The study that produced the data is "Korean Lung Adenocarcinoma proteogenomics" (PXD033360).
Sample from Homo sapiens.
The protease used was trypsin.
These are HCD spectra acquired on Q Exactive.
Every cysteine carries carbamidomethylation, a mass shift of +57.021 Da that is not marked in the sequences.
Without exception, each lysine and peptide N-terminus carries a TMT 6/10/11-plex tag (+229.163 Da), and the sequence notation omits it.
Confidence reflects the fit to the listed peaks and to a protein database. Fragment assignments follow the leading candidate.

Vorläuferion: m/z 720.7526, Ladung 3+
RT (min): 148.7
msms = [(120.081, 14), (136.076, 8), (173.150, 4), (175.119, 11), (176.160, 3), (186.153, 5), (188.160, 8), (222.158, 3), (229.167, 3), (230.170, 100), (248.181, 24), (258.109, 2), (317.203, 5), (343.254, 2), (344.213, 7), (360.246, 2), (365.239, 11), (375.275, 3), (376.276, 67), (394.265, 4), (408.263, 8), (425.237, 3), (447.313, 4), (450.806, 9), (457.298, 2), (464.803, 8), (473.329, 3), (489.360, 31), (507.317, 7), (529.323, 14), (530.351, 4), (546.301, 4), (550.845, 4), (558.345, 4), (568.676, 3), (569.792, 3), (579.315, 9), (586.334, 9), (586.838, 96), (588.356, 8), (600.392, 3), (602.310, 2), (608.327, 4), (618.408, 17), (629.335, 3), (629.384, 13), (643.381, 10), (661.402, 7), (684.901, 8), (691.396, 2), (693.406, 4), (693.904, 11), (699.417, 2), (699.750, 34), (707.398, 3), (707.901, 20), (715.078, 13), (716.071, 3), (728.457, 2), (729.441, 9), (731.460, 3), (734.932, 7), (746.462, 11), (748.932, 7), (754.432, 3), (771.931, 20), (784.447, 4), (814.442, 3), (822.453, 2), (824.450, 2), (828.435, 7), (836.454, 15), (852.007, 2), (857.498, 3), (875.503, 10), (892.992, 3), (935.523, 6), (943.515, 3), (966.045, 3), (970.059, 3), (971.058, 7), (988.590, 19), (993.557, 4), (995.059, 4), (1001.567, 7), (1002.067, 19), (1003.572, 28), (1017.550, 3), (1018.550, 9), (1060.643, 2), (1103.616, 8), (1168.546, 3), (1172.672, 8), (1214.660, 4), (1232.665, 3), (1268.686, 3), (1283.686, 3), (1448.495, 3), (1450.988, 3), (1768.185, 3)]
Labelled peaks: [(230.17, "intact tag"), (258.11, "int. EQ"), (344.21, "b_1"), (376.28, "y_1"), (408.26, "b_3++"), (464.80, "b_4++"), (489.36, "y_2"), (529.32, "b_5++"), (586.84, "b_6++"), (600.39, "y_3-H2O"), (618.41, "y_3"), (643.38, "b_7++"), (707.90, "b_8++"), (715.08, "precursor-NH3+++"), (728.46, "y_4-H2O"), (729.44, "y_4-NH3"), (746.46, "y_4"), (771.93, "b_9++"), (836.45, "b_10++"), (852.01, "y_10++"), (857.50, "y_5-H2O"), (875.50, "y_5"), (892.99, "b_11++"), (988.59, "y_6"), (1103.62, "y_7"), (1172.67, "b_6"), (1214.66, "y_8-H2O"), (1232.67, "y_8")]
Putative peptide: NNKIEDLEQEIK
Assignment confidence: very strong, 99%
PTMs: only the fixed ones
Backbone bonds with an ion: 11 of 11
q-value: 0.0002
Protein: GRIP and coiled-coil domain-containing protein 2 (GCC2, Q8IWJ2)
Neutral mass: 2159.236 Da
Stretches of unproven order: none